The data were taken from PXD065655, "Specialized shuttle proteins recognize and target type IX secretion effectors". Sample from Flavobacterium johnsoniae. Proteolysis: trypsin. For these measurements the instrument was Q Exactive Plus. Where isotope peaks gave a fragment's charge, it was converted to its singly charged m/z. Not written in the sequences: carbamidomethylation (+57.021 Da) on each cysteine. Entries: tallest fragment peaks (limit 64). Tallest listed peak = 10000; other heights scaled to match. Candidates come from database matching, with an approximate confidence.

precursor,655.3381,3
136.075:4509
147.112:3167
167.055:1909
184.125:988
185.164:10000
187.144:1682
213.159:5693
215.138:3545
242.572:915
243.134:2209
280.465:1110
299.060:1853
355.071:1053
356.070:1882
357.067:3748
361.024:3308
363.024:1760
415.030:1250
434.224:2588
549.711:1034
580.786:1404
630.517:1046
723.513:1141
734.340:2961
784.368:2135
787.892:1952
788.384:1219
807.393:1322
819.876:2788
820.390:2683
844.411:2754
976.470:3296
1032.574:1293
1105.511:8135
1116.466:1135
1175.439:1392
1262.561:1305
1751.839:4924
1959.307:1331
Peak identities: 185.164 is a(2), 1105.511 is y(9), 213.159 is b(2), 1751.839 is y(15), 215.138 is internal TI, 976.470 is y(8), 147.112 is y(1), 734.340 is y(6), 819.876 is y(14)^2, 243.134 is internal IE, 784.368 is y(13)^2, 187.144 is internal TI-28
Rank 1: LVIATM[Oxidation]TIEEINSDRDK
Assignment confidence: highly likely, 90%
Modified residues: oxidation on M6
Monoisotopic mass: 1962.9932 Da
Precursor mass error: -0.4 ppm
Intensity explained: 51%
Bond coverage: 7 of 16
From protein: Flotillin (SAMN05444388_10855, A0A1M5R9L7)
Residues: 133-149
Species: Flavobacterium johnsoniae
Neutral mass: 1962.992 Da